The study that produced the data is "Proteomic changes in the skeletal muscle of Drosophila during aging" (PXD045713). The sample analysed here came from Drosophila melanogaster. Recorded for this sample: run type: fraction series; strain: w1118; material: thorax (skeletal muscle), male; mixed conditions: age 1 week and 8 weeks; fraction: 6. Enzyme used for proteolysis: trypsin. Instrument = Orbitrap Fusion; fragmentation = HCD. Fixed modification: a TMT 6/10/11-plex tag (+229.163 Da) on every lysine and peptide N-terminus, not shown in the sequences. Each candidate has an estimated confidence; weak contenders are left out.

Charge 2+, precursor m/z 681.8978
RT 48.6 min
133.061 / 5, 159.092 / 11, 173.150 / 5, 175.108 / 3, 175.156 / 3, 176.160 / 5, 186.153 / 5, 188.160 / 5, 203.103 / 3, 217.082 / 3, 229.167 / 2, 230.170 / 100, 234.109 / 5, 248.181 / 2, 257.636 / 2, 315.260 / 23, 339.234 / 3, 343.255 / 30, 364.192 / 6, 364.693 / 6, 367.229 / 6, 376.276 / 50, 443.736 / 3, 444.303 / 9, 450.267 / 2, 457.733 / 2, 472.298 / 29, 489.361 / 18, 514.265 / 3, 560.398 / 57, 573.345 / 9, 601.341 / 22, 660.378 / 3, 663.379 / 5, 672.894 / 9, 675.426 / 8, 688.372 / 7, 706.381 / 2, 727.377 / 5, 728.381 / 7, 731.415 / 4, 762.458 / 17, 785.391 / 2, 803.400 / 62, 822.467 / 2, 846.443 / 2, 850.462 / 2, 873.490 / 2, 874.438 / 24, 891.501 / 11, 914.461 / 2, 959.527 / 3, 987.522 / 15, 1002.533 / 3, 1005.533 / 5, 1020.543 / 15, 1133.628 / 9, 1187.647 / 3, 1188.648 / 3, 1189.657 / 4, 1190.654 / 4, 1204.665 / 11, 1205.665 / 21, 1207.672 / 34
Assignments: y(1) +K (376.276) | y(2) +L (489.361) | y(3) +A (560.398) | y(4) +D (675.426) | y(5) +S (762.458) | y(6) +E (891.501) | y(7) +E (1020.543) | b(1) +L (343.255) | b(2) +E (472.298) | b(3) +E (601.341) | b(4) +S (688.372) | b(5) +D (803.400) | b(6) +A (874.438) | b(7) +L (987.522) | y(6)-H2O (873.490) | y(7)-H2O (1002.533) | b(5)-H2O (785.391) | a(1) (315.260) | a(2) (444.303) | a(3) (573.345) | a(4) (660.378) | a(6) (846.443) | a(7) (959.527) | precursor-H2O++ (672.894) | int. ES (217.082) | tag ion (230.170)
Peptide: LEESDALK (near certain)
Monoisotopic mass: 1361.7808 Da | Precursor mass error: +0.2 ppm | Bonds covered: 7 of 7 | Observed mass: 1361.781 Da